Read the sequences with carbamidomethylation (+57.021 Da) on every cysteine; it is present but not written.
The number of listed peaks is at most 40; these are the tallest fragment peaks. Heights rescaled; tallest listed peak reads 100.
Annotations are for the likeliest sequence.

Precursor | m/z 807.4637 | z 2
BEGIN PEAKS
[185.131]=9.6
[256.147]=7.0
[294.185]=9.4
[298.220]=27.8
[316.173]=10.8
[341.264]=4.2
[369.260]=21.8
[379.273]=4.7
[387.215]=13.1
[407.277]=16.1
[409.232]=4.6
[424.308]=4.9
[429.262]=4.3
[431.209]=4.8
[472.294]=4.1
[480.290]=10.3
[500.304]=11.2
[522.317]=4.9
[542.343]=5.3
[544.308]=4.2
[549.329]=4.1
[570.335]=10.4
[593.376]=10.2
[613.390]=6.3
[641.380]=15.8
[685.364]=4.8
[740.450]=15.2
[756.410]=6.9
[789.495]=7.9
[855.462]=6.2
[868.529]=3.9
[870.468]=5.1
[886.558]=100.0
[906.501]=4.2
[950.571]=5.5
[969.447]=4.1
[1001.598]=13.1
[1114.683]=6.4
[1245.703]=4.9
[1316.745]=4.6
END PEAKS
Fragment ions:
* 480.290 = y4+
* 593.376 = y5+
* 789.495 = y7+
* 886.558 = y8+
* 1001.598 = y9+
* 1114.683 = y10+
* 1245.703 = y11+
* 1316.745 = y12+
* 185.131 = b2+
* 298.220 = b3+
* 369.260 = b4+
* 500.304 = b5+
* 613.390 = b6+
* 549.329 = y10-NH3++
* 341.264 = a4+
* 294.185 = internal PPV
* 316.173 = internal LAM
* 407.277 = internal PPVI
* 429.262 = internal ILAM
* 431.209 = internal AMLD
* 570.335 = internal PPVIY
* 641.380 = internal PPVIYA
Proposed sequence: AILAMLDPPVIYAVK (very high, 99%)
PTMs: none; Elemental formula: C77H128N16O19S; Calculated mass: 1612.9262 Da; Error: -8.3 ppm; Bonds covered: 9 of 14; Protein: Annexin (anxa13, A0A671X5Q3); Location: 107-121; Species: Sparus aurata; Neutral mass: 1612.913 Da; Residues the ladder does not order: A1-I2, P9-V10, Y12-K15

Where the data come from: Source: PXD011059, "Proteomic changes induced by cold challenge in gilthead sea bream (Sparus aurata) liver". The specimen is from Sparus aurata. Liver lysed in urea/thiourea/CHAPS buffer with TissueLyser; filter-aided sample preparation (reduction, alkylation, trypsin); nanoLC (NanoAcquity) coupled to Q-TOF Ultima MS/MS; Sequest-HT in Proteome Discoverer; label-free quantification. The sample: material: liver (pool of three fish); time: t0 (start, 18 °C); medium: experimental feed formulation; setting: recirculating aquaculture system tanks; extract: urea/thiourea/CHAPS protein extract, filter-aided tryptic digest. Digestion: trypsin. Measurements were performed with Q-Tof Ultima as the instrument.